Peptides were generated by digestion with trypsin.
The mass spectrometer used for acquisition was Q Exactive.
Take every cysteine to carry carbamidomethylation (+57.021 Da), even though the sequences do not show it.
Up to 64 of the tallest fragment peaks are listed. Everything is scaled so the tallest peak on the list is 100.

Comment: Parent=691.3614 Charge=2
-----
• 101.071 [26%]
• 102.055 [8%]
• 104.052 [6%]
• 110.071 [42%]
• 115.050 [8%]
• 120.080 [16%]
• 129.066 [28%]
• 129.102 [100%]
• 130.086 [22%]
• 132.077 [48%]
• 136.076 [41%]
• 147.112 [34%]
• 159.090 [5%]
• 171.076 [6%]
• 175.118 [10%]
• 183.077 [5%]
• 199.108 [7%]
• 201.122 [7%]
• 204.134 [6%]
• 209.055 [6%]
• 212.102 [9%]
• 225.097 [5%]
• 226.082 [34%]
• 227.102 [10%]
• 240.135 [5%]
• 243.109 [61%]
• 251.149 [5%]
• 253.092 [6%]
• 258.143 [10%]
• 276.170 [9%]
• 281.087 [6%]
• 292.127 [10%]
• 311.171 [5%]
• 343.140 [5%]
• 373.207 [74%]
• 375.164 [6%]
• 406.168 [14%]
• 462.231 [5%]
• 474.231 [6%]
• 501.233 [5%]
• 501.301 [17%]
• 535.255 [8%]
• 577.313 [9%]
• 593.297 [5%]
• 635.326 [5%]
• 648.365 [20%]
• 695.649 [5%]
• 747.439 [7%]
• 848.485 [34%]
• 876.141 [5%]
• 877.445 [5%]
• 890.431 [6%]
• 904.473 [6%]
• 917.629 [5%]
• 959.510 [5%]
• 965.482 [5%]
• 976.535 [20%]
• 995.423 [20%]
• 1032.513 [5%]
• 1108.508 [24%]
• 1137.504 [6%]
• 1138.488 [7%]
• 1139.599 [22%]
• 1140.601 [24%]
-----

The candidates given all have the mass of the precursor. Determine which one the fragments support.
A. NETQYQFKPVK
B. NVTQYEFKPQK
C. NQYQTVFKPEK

C - NQYQTVFKPEK. Looking at matched b and y ions, we get 1 for A, 1 for B and 10 for C.

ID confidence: 0.99
Assigned peaks: 147.11 y1, 373.21 y3, 501.30 y4, 648.37 y5, 747.44 y6, 848.49 y7, 976.54 y8, 1139.60 y9, 243.11 b2, 406.17 b3, 129.10 y1-H2O, 130.09 y1-NH3, 258.14 y2-H2O, 959.51 y8-NH3, 225.10 b2-H2O, 226.08 b2-NH3, 199.11 internal-PE-CO, 201.12 internal-TV, 227.10 internal-PE, 276.17 internal-FK, 292.13 internal-QY, 101.07 imm Q, 102.06 imm E, 120.08 imm F, 136.08 imm Y, 1140.60 y9 isotope